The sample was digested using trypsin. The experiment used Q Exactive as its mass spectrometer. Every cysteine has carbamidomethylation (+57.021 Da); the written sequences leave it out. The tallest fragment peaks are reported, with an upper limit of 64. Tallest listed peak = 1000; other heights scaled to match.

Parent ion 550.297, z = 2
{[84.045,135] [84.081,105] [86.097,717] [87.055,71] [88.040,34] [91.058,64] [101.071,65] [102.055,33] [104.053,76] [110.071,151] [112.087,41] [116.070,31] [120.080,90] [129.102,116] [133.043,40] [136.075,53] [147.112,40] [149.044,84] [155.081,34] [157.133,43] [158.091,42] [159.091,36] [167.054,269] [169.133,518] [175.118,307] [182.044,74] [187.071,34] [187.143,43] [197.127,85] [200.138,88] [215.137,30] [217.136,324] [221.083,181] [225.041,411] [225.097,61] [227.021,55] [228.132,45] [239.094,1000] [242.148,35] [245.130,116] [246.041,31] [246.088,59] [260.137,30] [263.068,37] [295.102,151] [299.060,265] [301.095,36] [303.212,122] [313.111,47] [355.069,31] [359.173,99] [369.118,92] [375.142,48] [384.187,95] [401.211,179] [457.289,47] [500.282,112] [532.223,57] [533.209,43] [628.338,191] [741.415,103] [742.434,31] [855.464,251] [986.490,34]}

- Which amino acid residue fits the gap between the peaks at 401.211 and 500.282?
  The gap comes to 99.071. The residue that fits is valine (V), residue mass 99.068.

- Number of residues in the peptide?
  Residues: 9.

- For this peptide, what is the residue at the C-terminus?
  R = arginine.

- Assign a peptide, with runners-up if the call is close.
  LMNLQVPER [almost certain]

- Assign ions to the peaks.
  {"84.045": "imm. E-H2O", "86.097": "imm. L/I", "87.055": "imm. N", "101.071": "imm. Q", "102.055": "imm. E", "104.053": "imm. M", "112.087": "imm. R-NH3", "158.091": "y1-NH3+", "175.118": "y1+", "217.136": "a2+", "245.130": "b2+", "359.173": "b3+", "384.187": "y3-NH3+", "401.211": "y3+", "500.282": "y4+", "628.338": "y5+", "741.415": "y6+", "855.464": "y7+"}

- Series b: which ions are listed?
  b2 and b3.